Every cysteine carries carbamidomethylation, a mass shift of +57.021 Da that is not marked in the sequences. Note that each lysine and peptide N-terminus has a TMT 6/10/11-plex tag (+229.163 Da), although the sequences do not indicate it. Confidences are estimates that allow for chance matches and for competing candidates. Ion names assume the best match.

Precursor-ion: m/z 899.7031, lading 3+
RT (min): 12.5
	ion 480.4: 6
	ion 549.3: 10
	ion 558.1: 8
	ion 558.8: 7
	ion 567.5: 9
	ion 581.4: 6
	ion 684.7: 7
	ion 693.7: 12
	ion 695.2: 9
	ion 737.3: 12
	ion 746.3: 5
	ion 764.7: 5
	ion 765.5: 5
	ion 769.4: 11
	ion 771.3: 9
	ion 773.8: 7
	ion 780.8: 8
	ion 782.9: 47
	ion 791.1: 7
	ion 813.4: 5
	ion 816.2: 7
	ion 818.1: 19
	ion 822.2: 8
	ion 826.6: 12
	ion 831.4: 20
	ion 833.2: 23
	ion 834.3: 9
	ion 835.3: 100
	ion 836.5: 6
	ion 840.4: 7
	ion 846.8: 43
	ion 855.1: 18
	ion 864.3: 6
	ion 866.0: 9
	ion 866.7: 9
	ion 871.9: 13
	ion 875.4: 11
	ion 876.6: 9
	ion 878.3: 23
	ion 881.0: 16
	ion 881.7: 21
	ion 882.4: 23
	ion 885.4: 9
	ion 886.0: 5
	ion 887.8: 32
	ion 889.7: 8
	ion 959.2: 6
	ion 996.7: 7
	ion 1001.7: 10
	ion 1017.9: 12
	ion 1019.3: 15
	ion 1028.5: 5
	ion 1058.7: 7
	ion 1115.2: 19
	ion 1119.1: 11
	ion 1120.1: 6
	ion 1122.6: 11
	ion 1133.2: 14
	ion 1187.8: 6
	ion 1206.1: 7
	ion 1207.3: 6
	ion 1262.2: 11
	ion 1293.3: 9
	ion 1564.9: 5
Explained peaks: 695.2 = y5, 855.1 = y6 +C, 1017.9 = y7 +Y, 1119.1 = y8 +T, 1206.1 = y9 +S, 1293.3 = y10 +S, 782.9 = y13^2 +PSS, 826.6 = y14^2 +S, 959.2 = b6, 1133.2 = b8 +SS, 567.5 = b8^2, 746.3 = b12^2, 840.4 = b14^2 +ST, 1001.7 = b16^2 +YC, 1058.7 = b17^2 +N, 1122.6 = b18^2 +Q, 1262.2 = b20^2 +MM[+15.9949], 773.8 = y13-H2O^2, 1019.3 = y18-H2O^2, 1115.2 = b8-H2O, 693.7 = b11-H2O^2, 737.3 = b12-H2O^2, 831.4 = b14-H2O^2, 816.2 = a5, 1120.1 = y8+i
Leading candidate: QHM[+15.9949]DSDSSPSSSSTYCNQMM[+15.9949]R (0.55); else QHM[+15.9949]DSDSSPSSSSTYCNQM[+15.9949]MR (0.45)
Protein match: Ribonuclease pancreatic (RNASE1, P07998)

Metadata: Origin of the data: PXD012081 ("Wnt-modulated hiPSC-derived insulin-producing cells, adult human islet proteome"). This one is from Homo sapiens. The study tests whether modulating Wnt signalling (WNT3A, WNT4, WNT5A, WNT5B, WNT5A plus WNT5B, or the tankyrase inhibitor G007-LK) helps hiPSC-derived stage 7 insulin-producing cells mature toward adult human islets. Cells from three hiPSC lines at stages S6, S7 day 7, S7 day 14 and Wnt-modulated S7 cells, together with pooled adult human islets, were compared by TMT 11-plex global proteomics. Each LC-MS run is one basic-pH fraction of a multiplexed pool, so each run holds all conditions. Conditions of this sample: run type: fraction series; material: hiPSC-derived pancreatic endocrine cells and adult pancreatic islets (mixed in TMT pool); extract: basic pH reversed-phase peptide fraction. Digestion: trypsin. For these measurements the instrument was Orbitrap Fusion and fragmentation was done by CID. Expect fragment mass errors of up to 0.5 m/z.